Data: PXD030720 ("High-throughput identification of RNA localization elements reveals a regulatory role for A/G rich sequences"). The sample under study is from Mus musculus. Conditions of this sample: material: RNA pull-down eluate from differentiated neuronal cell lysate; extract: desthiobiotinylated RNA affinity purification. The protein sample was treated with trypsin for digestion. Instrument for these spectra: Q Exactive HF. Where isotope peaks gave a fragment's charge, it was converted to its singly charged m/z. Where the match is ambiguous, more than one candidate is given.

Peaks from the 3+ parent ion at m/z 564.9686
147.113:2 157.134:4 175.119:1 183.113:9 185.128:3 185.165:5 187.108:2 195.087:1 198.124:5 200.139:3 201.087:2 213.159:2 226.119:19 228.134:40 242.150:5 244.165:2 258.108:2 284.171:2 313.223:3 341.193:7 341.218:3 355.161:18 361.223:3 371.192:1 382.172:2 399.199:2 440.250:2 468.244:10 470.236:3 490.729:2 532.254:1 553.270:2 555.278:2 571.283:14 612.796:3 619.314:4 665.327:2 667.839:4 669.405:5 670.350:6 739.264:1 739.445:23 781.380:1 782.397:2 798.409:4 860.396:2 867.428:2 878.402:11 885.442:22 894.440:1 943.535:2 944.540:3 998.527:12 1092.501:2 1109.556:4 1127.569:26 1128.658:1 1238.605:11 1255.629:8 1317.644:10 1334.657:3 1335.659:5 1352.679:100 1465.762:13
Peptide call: GAVLPQEISQVTEGHK - 0.99
PTMs: none; Chemical formula: C73H121N21O25; Backbone bonds with an ion: 13 of 15; Precursor neutral mass: 1691.884 Da; Residues the ladder does not order: G1-V3
Explained peaks:
147.113 2 y1
157.134 4 ?
175.119 1 ?
183.113 9 ?
185.128 3 ?
185.165 5 int(VL-CO)
187.108 2 ?
195.087 1 int(GH)
198.124 5 int(PQ-CO)
200.139 3 a3
201.087 2 ?
213.159 2 int(VL)
226.119 19 int(PQ)
228.134 40 b3
242.150 5 ?
244.165 2 ?
258.108 2 int(QE)
284.171 2 y2
313.223 3 a4
341.193 7 y3
341.218 3 b4
355.161 18 int(PQE)
361.223 3 ?
371.192 1 int(QEI)
382.172 2 ?
399.199 2 ?
440.250 2 ?
468.244 10 int(LPQE)
470.236 3 y4
490.729 2 ?
532.254 1 ?
553.270 2 y5-H2O
555.278 2 y10-H2O(2+)
571.283 14 y5
612.796 3 ?
619.314 4 y11-H2O(2+)
665.327 2 ?
667.839 4 y12-H2O(2+)
669.405 5 ?
670.350 6 y6
739.264 1 ?
739.445 23 ?
781.380 1 y7-NH3
782.397 2 ?
798.409 4 y7
860.396 2 ?
867.428 2 y8-H2O
878.402 11 ?
885.442 22 y8
894.440 1 ?
943.535 2 ?
944.540 3 ?
998.527 12 y9
1092.501 2 ?
1109.556 4 y10-H2O
1127.569 26 y10
1128.658 1 ?
1238.605 11 y11-NH3
1255.629 8 y11
1317.644 10 ?
1334.657 3 y12-H2O
1335.659 5 ?
1352.679 100 ?
1465.762 13 y13